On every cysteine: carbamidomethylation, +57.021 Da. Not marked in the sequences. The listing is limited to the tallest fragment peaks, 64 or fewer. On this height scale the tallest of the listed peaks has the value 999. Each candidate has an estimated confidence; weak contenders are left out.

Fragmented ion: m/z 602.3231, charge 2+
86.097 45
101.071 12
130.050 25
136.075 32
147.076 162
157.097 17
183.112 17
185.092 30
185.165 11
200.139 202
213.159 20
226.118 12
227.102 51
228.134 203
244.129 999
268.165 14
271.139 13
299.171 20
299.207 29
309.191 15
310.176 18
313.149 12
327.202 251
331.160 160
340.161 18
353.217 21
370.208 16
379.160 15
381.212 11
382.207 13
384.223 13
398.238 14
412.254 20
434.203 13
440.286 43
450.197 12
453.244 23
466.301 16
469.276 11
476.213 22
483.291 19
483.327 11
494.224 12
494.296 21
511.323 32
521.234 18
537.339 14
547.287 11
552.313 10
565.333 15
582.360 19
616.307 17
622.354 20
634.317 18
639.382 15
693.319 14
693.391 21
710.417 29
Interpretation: NLVLAAGAYSPQ
Estimated confidence: 99%
Modifications: none
Calculated monoisotopic mass: 1202.6295 Da
Precursor error: +1.8 ppm
Intensity explained: 88%
Backbone bonds with an ion: 10 of 11
From protein: Transcription initiation factor TFIID subunit 5 (TAF5, Q15542)
Protein's organism: Homo sapiens
Precursor neutral mass: 1202.632 Da
Matched peaks: 86.097 Imm-L/I | 101.071 Imm-Q | 130.050 y1-17 | 136.075 Imm-Y | 147.076 y1 | 157.097 internal SP-28 | 185.092 internal SP | 185.165 internal LV-28 | 200.139 a2 | 213.159 internal LV | 226.118 y2-18 | 227.102 y2-17 | 228.134 b2 | 244.129 y2 | 271.139 internal AAGA | 299.207 a3 | 309.191 b3-18 | 310.176 b3-17 | 313.149 y3-18 | 327.202 b3 | 331.160 y3 | 379.160 internal GAYS | 440.286 b4 | 476.213 y4-18 | 483.327 a5 | 494.224 y4 | 494.296 b5-17 | 511.323 b5 | 565.333 b6-17 | 582.360 b6 | 622.354 b7-17 | 639.382 b7 | 693.319 y7 | 693.391 b8-17 | 710.417 b8

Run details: Species of origin: Homo sapiens. Conditions of this sample: strain: HEK293T; material: cells. The data were collected using HCD fragmentation.